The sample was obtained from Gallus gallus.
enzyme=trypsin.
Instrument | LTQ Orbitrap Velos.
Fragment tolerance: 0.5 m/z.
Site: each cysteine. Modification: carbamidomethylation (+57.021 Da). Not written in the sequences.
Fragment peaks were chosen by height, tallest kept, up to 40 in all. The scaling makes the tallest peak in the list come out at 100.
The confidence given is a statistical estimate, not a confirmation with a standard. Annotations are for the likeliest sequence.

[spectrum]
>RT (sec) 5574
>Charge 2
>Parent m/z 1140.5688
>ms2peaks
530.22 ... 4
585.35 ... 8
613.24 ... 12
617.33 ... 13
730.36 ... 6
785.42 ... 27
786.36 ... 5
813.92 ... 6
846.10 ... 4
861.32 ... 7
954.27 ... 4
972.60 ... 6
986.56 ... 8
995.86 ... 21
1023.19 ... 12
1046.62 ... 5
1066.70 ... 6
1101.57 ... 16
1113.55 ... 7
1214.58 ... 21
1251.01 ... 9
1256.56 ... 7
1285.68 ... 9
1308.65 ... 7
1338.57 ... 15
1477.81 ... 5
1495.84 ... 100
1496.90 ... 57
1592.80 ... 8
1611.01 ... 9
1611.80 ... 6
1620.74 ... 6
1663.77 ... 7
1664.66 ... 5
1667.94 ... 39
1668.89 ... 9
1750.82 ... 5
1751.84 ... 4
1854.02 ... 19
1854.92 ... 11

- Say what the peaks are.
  {"530.22": "y4", "617.33": "y5 +S", "730.36": "y6 +L", "972.60": "y8 +EL", "1101.57": "y9 +E", "1214.58": "y10 +L", "1285.68": "y11 +A", "1495.84": "y13 +PL", "1611.01": "y14 +D", "1667.94": "y15 +G", "1854.02": "y16 +W", "995.86": "y17²⁺ +H", "613.24": "b5", "785.42": "b7 +GD", "1066.70": "b10 +PLA", "1308.65": "b12 +LE", "1663.77": "b15 +ELL", "1750.82": "b16 +S", "1477.81": "y13-H2O", "1592.80": "y14-H2O", "585.35": "a5", "786.36": "b7 iso1", "1496.90": "y13 iso1", "1664.66": "b15 iso1", "1668.89": "y15 iso1", "1751.84": "b16 iso1", "1854.92": "y16 iso1"}

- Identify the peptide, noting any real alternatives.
  AAFHWGDPLALEELLSPEER
Match probability: 0.99
Also possible: none close

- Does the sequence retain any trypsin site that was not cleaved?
  Missed cleavages: none.

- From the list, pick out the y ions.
  y4, y5, y6, y8, y9, y10, y11, y13, y14, y15, y16 and y17.